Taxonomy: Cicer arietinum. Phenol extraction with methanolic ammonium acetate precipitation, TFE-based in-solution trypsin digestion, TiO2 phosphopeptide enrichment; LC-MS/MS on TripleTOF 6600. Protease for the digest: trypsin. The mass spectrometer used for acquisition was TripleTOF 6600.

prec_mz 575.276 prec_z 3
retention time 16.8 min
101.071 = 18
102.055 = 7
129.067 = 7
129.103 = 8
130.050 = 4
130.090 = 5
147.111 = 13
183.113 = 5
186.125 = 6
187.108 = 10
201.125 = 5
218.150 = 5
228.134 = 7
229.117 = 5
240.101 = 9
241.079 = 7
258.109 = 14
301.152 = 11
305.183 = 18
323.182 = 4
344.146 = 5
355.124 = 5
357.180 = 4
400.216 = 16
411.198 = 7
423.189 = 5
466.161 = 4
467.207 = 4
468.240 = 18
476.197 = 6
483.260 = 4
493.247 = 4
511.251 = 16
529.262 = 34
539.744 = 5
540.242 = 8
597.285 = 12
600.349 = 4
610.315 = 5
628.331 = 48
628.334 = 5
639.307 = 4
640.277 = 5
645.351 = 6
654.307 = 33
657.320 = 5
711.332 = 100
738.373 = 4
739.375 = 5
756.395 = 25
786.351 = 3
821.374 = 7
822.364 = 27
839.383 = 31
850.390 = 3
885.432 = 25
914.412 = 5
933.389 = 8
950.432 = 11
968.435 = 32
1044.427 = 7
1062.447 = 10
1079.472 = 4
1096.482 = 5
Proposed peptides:
- GKDVEVQEQGGEYSAK - 99%
Modified residues: none
Chemical formula: C72H114N20O29
Matched intensity: 80%
Backbone bonds with an ion: 14 of 15
Organism: Cicer arietinum
Order taken from the database: G1-K2
Peaks accounted for: imm. Q 101.071; imm. E 102.055; y1-H2O 129.103; y1 147.111; b2 186.125; y2-NH3 201.125; y2 218.150; internal VQ 228.134; internal VE 229.117; internal QE 258.109; b3 301.152; y3 305.183; internal DVE 344.146; internal EVQ 357.180; b4 400.216; y8-H2O^2+ 411.198; y4 468.240; b5-H2O 511.251; b5 529.262; y10-H2O^2+ 539.744; y10-NH3^2+ 540.242; y5 597.285; b6-H2O 610.315; b6 628.331; y6 654.307; y7 711.332; b7-H2O 738.373; b7-NH3 739.375; b7 756.395; y8-H2O 821.374; y8-NH3 822.364; y8 839.383; b8 885.432; y9-H2O 950.432; y9 968.435; y10-NH3 1079.472; y10 1096.482